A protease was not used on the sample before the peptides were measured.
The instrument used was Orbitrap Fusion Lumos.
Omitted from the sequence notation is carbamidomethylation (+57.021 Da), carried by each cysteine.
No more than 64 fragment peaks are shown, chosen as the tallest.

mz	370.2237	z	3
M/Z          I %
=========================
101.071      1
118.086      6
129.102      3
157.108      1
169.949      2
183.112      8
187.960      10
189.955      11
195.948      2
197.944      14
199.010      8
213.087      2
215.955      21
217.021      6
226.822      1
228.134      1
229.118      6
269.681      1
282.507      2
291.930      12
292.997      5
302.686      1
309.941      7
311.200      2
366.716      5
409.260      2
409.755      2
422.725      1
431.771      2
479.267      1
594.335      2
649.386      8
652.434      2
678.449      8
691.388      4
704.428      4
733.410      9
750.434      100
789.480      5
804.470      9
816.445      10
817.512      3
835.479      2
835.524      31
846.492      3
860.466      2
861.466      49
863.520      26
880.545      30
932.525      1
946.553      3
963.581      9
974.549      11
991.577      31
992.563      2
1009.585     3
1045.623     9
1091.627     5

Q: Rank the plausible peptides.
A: RPRKPDLQV
Reliability: 0.98
Other contenders: n/a

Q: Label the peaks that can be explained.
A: 750.434 is b(6) | 835.524 is a(7) | 991.577 is b(8) | 863.520 is b(7) | 974.549 is b(8)-NH3 | 733.410 is b(6)-NH3 | 963.581 is a(8) | 118.086 is y(1) | 229.118 is y(2)-NH3 | 366.716 is b(6)-H2O++ | 846.492 is b(7)-NH3 | 594.335 is internal-PRKPD | 228.134 is y(2)-H2O | 269.681 is b(4)++ | 101.071 is imm(Q)

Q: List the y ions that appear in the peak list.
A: y1.

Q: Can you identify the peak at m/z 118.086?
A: The peak at m/z 118.086 is the ion y(1), which here means the last residue (V), charge 1+.

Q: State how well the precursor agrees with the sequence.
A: m/z (calc) = 370.2244; error = -1.8 ppm.